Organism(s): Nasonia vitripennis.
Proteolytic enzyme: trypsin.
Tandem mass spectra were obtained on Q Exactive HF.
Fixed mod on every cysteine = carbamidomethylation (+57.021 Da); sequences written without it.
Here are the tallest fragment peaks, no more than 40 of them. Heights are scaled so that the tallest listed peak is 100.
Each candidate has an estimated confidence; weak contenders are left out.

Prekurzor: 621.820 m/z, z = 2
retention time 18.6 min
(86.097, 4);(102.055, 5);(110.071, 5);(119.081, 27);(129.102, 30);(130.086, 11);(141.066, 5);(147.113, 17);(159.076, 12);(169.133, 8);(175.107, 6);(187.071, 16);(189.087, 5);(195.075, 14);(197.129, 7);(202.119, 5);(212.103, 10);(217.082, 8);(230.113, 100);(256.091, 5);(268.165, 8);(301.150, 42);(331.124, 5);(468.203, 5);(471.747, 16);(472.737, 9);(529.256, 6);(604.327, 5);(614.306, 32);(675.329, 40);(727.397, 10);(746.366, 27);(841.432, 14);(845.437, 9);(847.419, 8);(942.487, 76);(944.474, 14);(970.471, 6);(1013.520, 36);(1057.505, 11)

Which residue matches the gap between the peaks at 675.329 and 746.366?
Gap of 71.037 observed, consistent with residue mass 71.037 for alanine (A).

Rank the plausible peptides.
#1 TQAPVAPTESNK: secure

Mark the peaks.
y1 +K at 147.113; y6 at 675.329; y7 +A at 746.366; y8 +V at 845.437; y9 +P at 942.487; y9 2+ at 471.747; y10 +A at 1013.520; b2 +TQ at 230.113; b3 +A at 301.150; y1-H2O at 129.102; y1-NH3 at 130.086; b2-H2O at 212.103; a2 at 202.119; internal PV-CO at 169.133; internal ES-CO at 189.087; internal PV at 197.129; internal ES at 217.082; internal APV at 268.165; internal ESN at 331.124; imm. E at 102.055
Probable co-eluting peptide: GESENIGCHIK, charge 2, m/z 622.29; its peaks: b2 at 187.071; y5 at 614.306; y7 at 841.432; y8 at 970.471; y9 at 1057.505